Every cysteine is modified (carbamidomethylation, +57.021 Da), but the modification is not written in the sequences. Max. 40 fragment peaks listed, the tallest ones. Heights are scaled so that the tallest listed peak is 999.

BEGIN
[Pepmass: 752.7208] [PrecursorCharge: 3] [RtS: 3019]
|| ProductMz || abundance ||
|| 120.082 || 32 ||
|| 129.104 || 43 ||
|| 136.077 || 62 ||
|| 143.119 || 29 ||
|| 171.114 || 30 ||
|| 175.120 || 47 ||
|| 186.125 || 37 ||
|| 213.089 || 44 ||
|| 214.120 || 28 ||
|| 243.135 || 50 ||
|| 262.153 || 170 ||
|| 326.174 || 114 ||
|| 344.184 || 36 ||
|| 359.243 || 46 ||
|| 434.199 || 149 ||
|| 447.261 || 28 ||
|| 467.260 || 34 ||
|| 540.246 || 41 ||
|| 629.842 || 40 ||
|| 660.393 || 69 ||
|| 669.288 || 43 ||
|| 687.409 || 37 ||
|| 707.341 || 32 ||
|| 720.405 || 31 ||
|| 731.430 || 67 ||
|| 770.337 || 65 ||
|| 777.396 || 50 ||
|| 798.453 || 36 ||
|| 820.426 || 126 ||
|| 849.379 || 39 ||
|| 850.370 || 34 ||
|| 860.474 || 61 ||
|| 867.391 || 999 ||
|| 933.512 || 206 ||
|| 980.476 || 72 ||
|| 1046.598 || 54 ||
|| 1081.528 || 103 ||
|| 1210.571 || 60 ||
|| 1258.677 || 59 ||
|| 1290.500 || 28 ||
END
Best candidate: VNKDSYLILETLPTEYDSR [near certain, 99%]
Molecular formula: C100H158N24O35; Bond coverage: 13 of 18; From protein: 26S proteasome regulatory subunit 6A (PSMC3, P17980); Residues: 153-171; Organism: Homo sapiens; Observed mass: 2255.141 Da
Interpreted peaks: 136.077 = Imm-Y | 175.120 = y1 | 186.125 = a2 | 214.120 = b2 | 243.135 = internal LE | 262.153 = y2 | 326.174 = internal LET-H2O | 344.184 = internal LET | 434.199 = y7^2 | 467.260 = b8^2 | 540.246 = y4 | 629.842 = b11-H2O^2 | 669.288 = y5 | 707.341 = b6 | 770.337 = y6 | 820.426 = b7 | 849.379 = y7-H2O | 850.370 = y7-NH3 | 867.391 = y7 | 933.512 = b8 | 980.476 = y8 | 1046.598 = b9 | 1081.528 = y9 | 1210.571 = y10 | 1258.677 = b11-H2O

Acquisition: Organism(s): Homo sapiens. Peptides were fragmented with HCD.